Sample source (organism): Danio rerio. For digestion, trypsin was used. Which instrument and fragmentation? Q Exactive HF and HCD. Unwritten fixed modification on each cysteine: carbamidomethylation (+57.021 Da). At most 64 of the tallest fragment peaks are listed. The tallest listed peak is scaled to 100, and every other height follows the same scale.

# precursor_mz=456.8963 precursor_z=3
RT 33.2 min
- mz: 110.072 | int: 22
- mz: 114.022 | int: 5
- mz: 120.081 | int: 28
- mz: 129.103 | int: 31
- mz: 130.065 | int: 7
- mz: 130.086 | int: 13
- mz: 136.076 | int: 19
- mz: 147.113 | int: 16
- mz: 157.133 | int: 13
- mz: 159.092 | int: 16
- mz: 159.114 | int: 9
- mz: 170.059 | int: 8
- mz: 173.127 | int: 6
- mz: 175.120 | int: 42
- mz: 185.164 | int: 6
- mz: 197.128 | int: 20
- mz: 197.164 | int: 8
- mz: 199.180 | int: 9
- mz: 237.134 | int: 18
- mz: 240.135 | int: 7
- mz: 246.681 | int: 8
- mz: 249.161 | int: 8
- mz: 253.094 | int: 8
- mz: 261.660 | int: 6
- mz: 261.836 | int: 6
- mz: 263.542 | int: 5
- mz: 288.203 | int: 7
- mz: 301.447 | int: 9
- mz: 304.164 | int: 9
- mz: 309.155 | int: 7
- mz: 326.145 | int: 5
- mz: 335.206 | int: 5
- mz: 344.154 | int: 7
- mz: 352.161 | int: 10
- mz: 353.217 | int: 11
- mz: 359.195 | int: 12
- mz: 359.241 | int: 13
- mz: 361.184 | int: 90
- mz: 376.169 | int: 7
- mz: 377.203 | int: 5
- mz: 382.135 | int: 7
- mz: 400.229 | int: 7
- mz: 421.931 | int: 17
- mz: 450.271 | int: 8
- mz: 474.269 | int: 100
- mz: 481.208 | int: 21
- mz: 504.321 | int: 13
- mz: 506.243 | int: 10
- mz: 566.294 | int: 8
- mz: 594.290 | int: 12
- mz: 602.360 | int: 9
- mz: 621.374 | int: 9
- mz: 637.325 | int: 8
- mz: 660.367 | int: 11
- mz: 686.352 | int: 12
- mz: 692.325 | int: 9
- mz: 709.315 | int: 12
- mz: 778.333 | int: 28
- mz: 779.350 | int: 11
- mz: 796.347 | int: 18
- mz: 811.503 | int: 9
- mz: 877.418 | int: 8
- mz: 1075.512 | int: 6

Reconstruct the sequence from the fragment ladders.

Neutral mass 1367.667 Da (precursor m/z 456.8963, 3+).

We read the y series from the C-terminus, starting from water plus a proton (19.018):
y1 175.120: +156.102 = R
y2 304.164: +129.044 = E
y3 361.184: +57.020 = G
y4 474.269: +113.085 = L/I
y? 660.367: +186.098 = a gap that could be W, or S + V
From the last y ion to the intact peptide (MH+): 708.31 = a stretch of undetermined residues

b-ion series, N-terminus onward, starting at 1.007 (a proton):
b2 237.134: +236.127 = a gap that could be H + V
b3 352.161: +115.027 = D
b4 481.208: +129.047 = E
b5 594.290: +113.082 = L/I
b6 709.315: +115.025 = D
b7 796.347: +87.032 = S

The complement of y 474.269 lies 99.07 from b 796.347: V

Reading, N- to C-terminus: [236.127]DELDSVLGER (unresolved stretches are given as masses). Mass does not tell L from I, so L stands for either.

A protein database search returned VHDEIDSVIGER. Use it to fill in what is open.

236.127 Da is VH, whose residues add up to 236.127.
Peptide mass: 1367.668 Da (calculated).

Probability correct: 0.99
Peak identities: 175.12 y1 | 304.16 y2 | 361.18 y3 | 474.27 y4 | 660.37 y6 | 237.13 b2 | 352.16 b3 | 481.21 b4 | 594.29 b5 | 709.32 b6 | 796.35 b7 | 344.15 y3-NH3 | 778.33 b7-H2O | 877.42 b8-H2O | 566.29 a5 | 253.09 int(HD) | 382.14 int(HDE) | 110.07 imm H